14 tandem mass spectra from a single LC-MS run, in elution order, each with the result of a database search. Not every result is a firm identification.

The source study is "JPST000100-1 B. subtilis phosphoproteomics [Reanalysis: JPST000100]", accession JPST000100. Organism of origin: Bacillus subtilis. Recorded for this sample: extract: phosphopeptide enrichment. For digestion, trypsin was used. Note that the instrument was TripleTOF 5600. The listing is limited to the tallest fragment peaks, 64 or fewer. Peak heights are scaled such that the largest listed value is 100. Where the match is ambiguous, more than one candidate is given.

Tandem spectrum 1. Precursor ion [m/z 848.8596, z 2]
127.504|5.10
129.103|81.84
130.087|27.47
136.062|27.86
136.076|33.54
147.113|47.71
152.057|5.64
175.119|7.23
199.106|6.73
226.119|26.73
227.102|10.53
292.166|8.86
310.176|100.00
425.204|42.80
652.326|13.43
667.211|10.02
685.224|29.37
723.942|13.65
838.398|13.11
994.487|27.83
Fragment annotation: 147.11 [y1] | 310.18 [y2] | 425.20 [y3] | 652.33 [y5] | 838.40 [y7] | 994.49 [y9] | 129.10 [y1-H2O] | 130.09 [y1-NH3] | 292.17 [y2-H2O] | 685.22 [b5-H2O] | 136.08 [Imm-Y]
Proposed peptide: ES[Phospho]DKYGVADNIDYK
Estimated probability: 50%
Runners-up: ESDKY[Phospho]GVADNIDYK (35%)
Observed mass: 1695.705 Da

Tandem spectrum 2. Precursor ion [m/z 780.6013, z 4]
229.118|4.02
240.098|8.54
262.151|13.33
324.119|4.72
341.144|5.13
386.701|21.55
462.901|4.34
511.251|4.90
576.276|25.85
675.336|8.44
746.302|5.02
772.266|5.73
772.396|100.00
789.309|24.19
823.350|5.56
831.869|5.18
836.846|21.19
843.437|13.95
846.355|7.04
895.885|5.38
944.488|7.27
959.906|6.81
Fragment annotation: 262.15 [y2] | 576.28 [y5] | 675.34 [y6] | 772.40 [y7] | 386.70 [y7(2+)] | 843.44 [y8] | 944.49 [y9] | 789.31 [b13(2+)] | 959.91 [b16(2+)] | 836.85 [b14-H2O(2+)] | 229.12 [internal VE] | 511.25 [internal PVGQE]
Proposed peptide: DENEIEHHNEENSLVEQETAPVGQESR
Estimated probability: 90%
Modifications: none
Observed mass: 3118.376 Da

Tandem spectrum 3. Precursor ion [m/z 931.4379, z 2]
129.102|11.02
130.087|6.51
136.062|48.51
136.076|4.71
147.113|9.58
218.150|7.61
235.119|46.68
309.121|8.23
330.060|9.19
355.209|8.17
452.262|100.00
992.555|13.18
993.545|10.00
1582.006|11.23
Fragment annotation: 147.11 [y1] | 218.15 [y2] | 355.21 [y3] | 452.26 [y4] | 992.56 [y10] | 129.10 [y1-H2O] | 130.09 [y1-NH3] | 235.12 [internal PH]
Proposed peptide: ESQSS[Phospho]TGIGEGIAIPHAK
Estimated probability: 25%
Runners-up: ESQS[Phospho]STGIGEGIAIPHAK (25%); ES[Phospho]QSSTGIGEGIAIPHAK (20%); ESQSST[Phospho]GIGEGIAIPHAK (20%)
Observed mass: 1860.861 Da

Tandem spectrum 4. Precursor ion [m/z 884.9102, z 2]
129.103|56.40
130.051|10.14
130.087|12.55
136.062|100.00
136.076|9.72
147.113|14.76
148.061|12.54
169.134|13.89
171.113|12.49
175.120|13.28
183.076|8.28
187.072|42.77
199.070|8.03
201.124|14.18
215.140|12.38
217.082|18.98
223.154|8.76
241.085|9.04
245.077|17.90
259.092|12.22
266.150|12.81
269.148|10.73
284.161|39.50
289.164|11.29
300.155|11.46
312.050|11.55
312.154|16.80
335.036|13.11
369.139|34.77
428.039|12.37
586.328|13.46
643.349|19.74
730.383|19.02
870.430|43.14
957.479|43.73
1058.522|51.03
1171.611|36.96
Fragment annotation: 175.12 [y1] | 289.16 [y2] | 586.33 [y5] | 643.35 [y6] | 730.38 [y7] | 870.43 [y9-H3PO4] | 957.48 [y10-H3PO4] | 1058.52 [y11-H3PO4] | 1171.61 [y12-H3PO4] | 183.08 [b2-H2O] | 369.14 [b4-H2O] | 300.16 [internal EGL]
Proposed peptide: EAEGLLTSGT[Phospho]SGPSINR
Estimated probability: 80%
Runners-up: EAEGLLTS[Phospho]GTSGPSINR (15%)
Observed mass: 1767.806 Da

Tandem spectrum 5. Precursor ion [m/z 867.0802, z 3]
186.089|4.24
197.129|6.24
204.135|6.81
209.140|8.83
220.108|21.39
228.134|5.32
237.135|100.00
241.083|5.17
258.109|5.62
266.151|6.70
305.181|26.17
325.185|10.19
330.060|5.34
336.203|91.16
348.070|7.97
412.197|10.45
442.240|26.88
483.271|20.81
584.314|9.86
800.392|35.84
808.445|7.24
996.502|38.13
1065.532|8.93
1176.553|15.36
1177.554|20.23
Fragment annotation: 204.14 [y2] | 305.18 [y3] | 442.24 [y4] | 584.31 [y6] | 800.39 [y8] | 996.50 [y10] | 237.14 [b2] | 336.20 [b3] | 483.27 [b4] | 1065.53 [y11-H3PO4] | 1177.55 [b11-H2O] | 209.14 [a2] | 197.13 [internal PV] | 228.13 [internal VQ] | 258.11 [internal QE] | 325.19 [internal PVQ]
Proposed peptide: VHVFPVQEDGSLQS[Phospho]PVSEAAHTGK
Estimated probability: 85%
Runners-up: none of these (15%)
Modifications: phosphorylation on S14
Observed mass: 2598.219 Da

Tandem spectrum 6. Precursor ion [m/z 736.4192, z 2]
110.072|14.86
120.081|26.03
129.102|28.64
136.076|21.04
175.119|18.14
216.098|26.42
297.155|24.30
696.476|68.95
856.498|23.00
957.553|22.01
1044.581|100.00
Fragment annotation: 175.12 [y1] | 696.48 [y6] | 856.50 [y7] | 957.55 [y8] | 1044.58 [y9] | 297.16 [b3-H2O] | 216.10 [internal SQ]
Proposed peptide: VSQLSTC[Carbamidomethyl]PVLIVR
Estimated probability: 90%
Modifications: carbamidomethylation on C7
Observed mass: 1470.824 Da

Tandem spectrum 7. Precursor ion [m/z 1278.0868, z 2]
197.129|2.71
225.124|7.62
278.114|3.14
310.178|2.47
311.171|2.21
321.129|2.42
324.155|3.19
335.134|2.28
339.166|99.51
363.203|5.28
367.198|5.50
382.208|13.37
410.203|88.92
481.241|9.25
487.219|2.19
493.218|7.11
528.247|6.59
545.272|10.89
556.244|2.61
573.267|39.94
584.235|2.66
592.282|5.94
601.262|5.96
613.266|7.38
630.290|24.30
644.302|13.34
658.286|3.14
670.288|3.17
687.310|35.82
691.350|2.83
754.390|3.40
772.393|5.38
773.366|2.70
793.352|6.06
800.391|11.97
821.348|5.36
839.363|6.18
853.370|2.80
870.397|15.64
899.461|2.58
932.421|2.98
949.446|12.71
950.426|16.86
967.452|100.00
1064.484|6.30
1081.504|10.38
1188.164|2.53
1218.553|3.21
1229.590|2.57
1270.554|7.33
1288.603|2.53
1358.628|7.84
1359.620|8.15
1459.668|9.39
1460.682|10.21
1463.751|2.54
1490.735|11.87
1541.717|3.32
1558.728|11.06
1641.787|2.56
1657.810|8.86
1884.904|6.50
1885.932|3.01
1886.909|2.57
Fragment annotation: 310.18 [y2] | 367.20 [y3] | 481.24 [y4] | 644.30 [y5] | 870.40 [y7] | 967.45 [y8] | 1081.50 [y9] | 1218.55 [y10] | 225.12 [b2] | 339.17 [b3] | 410.20 [b4] | 573.27 [b5] | 630.29 [b6] | 687.31 [b7] | 800.39 [b8] | 899.46 [b9] | 853.37 [y7-NH3] | 949.45 [y8-H2O] | 950.43 [y8-NH3] | 1459.67 [y13-H3PO4] | 1558.73 [y14-H3PO4] | 1657.81 [y15-H3PO4] | 556.24 [b5-NH3] | 613.27 [b6-NH3] | 670.29 [b7-NH3] | 1490.74 [b15-H3PO4] | 197.13 [a2] | 311.17 [a3] | 382.21 [a4] | 545.27 [a5] | 278.11 [internal YN] | 324.16 [internal PPE] | 335.13 [internal YNG] | 487.22 [internal PPEY] | 601.26 [internal PPEYN] | 658.29 [internal PPEYNG] | 1460.68 [y13-H3PO4 13C]
Proposed peptide: [Gln->pyro-Glu]-QLNAYGGIVVTAS[Phospho]HNPPEYNGYK
Estimated probability: 85%
Runners-up: [Gln->pyro-Glu]-QLNAYGGIVVT[Phospho]ASHNPPEYNGYK (15%)
Modifications: cyclisation to pyroglutamate on the N-terminus and phosphorylation on S13
Observed mass: 2554.159 Da

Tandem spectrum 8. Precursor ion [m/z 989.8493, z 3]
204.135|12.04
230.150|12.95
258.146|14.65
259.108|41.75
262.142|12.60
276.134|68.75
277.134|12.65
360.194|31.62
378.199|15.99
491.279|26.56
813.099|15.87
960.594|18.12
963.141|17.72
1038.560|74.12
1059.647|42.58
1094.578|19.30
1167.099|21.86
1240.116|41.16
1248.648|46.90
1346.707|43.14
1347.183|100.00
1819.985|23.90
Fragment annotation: 204.14 [y2] | 378.20 [y4] | 491.28 [y5] | 960.59 [y9] | 1059.65 [y10] | 1038.56 [y19(2+)] | 1167.10 [y21(2+)] | 1248.65 [y22(2+)] | 1346.71 [y24(2+)] | 276.13 [b2] | 360.19 [y4-H2O] | 1240.12 [y22-NH3(2+)] | 259.11 [b2-NH3] | 230.15 [internal EK-CO] | 258.15 [internal EK]
Proposed peptide: FQPVYEQSGLSHDYEKVTRLVLSSGK
Estimated probability: 90%
Modifications: none
Observed mass: 2966.526 Da

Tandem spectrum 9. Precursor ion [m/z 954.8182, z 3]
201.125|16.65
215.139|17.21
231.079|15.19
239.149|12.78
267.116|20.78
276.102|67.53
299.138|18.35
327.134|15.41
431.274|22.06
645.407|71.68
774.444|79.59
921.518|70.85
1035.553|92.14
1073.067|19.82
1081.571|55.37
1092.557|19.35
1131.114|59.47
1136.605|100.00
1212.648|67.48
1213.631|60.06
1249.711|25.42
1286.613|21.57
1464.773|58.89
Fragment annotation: 431.27 [y3] | 645.41 [y5] | 774.44 [y6] | 921.52 [y7] | 1035.55 [y8] | 1136.61 [y9] | 1249.71 [y10] | 1464.77 [y13] | 1081.57 [y18(2+)] | 1131.11 [y19(2+)] | 1212.65 [y20(2+)] | 276.10 [b3] | 1073.07 [y18-NH3(2+)] | 215.14 [internal TL] | 299.14 [internal YY-CO] | 327.13 [internal YY]
Proposed peptide: SGMYYVNQRWLGGTLTNFETIQKR
Estimated probability: 99%
Modifications: none
Observed mass: 2861.433 Da

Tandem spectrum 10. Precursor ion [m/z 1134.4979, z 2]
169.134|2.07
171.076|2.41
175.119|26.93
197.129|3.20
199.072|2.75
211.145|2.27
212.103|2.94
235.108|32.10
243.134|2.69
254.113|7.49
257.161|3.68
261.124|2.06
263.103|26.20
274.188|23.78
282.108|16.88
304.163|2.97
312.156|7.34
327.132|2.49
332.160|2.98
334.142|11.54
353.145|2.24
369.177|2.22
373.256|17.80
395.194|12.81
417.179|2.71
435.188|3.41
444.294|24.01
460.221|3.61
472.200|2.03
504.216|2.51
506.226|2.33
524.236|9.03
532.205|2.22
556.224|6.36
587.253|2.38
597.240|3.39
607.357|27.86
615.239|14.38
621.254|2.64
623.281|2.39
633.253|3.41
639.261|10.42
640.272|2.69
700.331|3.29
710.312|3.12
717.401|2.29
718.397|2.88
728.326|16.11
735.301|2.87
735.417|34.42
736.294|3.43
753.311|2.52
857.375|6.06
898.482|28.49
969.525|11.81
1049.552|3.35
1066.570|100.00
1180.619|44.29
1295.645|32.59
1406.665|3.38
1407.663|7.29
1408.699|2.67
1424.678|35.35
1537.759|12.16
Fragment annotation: 175.12 [y1] | 274.19 [y2] | 373.26 [y3] | 444.29 [y4] | 607.36 [y5] | 735.42 [y6] | 898.48 [y7] | 969.53 [y8] | 1066.57 [y9] | 1180.62 [y10] | 1295.65 [y11] | 1424.68 [y12] | 1537.76 [y13] | 263.10 [b2] | 334.14 [b3] | 435.19 [b4] | 257.16 [y2-NH3] | 718.40 [y6-NH3] | 1049.55 [y9-NH3] | 1406.67 [y12-H2O] | 1407.66 [y12-NH3] | 417.18 [b4-H2O] | 504.22 [b5-H3PO4] | 633.25 [b6-H3PO4] | 235.11 [a2] | 212.10 [internal NP] | 243.13 [internal EL] | 327.13 [internal DNP] | 332.16 [internal PAY] | 460.22 [internal PAYQ] | 623.28 [internal PAYQY]
Proposed peptide: DFATS[Phospho]ELEDNPAYQYAVVR
Estimated probability: 95%
Runners-up: DFAT[Phospho]SELEDNPAYQYAVVR (5%)
Modifications: phosphorylation on S5
Observed mass: 2266.981 Da

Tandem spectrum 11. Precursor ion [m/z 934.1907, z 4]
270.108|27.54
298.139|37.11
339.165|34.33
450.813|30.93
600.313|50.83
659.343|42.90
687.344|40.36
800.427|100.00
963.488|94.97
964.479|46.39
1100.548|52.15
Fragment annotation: no assignments
Proposed peptide: no peptide assigned
Observed mass: 3732.734 Da

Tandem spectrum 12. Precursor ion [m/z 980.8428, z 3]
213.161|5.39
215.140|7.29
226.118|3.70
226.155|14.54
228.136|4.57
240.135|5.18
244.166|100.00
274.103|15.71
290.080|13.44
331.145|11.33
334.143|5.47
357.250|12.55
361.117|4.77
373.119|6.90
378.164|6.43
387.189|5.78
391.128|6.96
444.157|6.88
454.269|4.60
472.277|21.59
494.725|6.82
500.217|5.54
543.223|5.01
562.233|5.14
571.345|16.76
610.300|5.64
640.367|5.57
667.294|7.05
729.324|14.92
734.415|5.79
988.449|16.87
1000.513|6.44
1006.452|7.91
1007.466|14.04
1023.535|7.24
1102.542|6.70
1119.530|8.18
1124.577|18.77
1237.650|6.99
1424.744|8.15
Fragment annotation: 244.17 [y2] | 357.25 [y3] | 472.28 [y4] | 571.35 [y5] | 734.42 [y6] | 1023.54 [y9] | 1124.58 [y10] | 331.15 [b3] | 1006.45 [b10] | 1119.53 [b11] | 226.16 [y2-H2O] | 454.27 [y4-H2O] | 543.22 [b5-H2O] | 729.32 [b7-H2O] | 988.45 [b10-H2O] | 213.16 [internal LV] | 215.14 [internal IT] | 274.10 [internal SGE] | 290.08 [internal C[Carbamidomethyl]E] | 361.12 [internal AC[Carbamidomethyl]E] | 373.12 [internal C[Carbamidomethyl]ET-H2O] | 378.16 [internal YVD] | 387.19 [internal SGEI] | 391.13 [internal C[Carbamidomethyl]ET]
Proposed peptide: VAC[Carbamidomethyl]ETSVTTGLVLVSGEITTSTYVDIPK
Estimated probability: 90%
Modifications: carbamidomethylation on C3
Observed mass: 2939.507 Da

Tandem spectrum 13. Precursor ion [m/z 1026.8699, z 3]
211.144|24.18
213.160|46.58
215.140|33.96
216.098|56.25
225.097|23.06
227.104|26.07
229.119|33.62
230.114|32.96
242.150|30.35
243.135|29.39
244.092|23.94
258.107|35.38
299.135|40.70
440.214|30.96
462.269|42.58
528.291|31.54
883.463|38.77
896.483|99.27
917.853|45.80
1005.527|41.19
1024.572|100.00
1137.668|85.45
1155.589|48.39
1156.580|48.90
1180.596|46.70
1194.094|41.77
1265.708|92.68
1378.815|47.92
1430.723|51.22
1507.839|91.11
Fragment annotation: 462.27 [y4] | 896.48 [y8] | 1024.57 [y9] | 1137.67 [y10] | 1265.71 [y11] | 1378.82 [y12] | 1507.84 [y13] | 216.10 [b2] | 299.14 [b3-H2O] | 215.14 [internal LE-CO] | 230.11 [internal TQ] | 242.15 [internal LQ] | 243.14 [internal LE] | 258.11 [internal EQ]
Proposed peptide: NTTQNVTQSLEQNIELQLKSYAISLSR
Estimated probability: 90%
Modifications: none
Observed mass: 3077.588 Da

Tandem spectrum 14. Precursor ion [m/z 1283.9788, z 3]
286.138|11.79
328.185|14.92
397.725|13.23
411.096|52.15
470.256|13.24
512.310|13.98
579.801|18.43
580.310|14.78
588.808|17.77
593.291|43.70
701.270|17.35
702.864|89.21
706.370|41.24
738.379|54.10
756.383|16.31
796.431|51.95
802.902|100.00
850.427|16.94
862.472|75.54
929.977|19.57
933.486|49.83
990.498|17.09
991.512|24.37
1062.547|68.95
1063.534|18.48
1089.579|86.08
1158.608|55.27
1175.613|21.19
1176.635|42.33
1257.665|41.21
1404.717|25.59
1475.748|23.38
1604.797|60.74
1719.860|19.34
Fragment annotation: 593.29 [y5] | 706.37 [y6] | 862.47 [y8] | 991.51 [y9] | 1062.55 [y10] | 1175.61 [y11] | 328.19 [b3] | 512.31 [b5] | 796.43 [b7] | 933.49 [b8] | 990.50 [b9] | 1089.58 [b10] | 1176.64 [b11] | 588.81 [b11(2+)] | 1404.72 [b13] | 702.86 [b13(2+)] | 1475.75 [b14] | 738.38 [b14(2+)] | 1604.80 [b15] | 802.90 [b15(2+)] | 1158.61 [b11-H2O] | 579.80 [b11-H2O(2+)] | 1257.67 [b12-H2O] | 850.43 [b16-H2O(2+)] | 286.14 [internal EGV]
Proposed peptide: VVELAHFHGVSVEAELGTVGGQEDDVIAEGVIYADPK
Estimated probability: 90%
Modifications: none
Observed mass: 3848.915 Da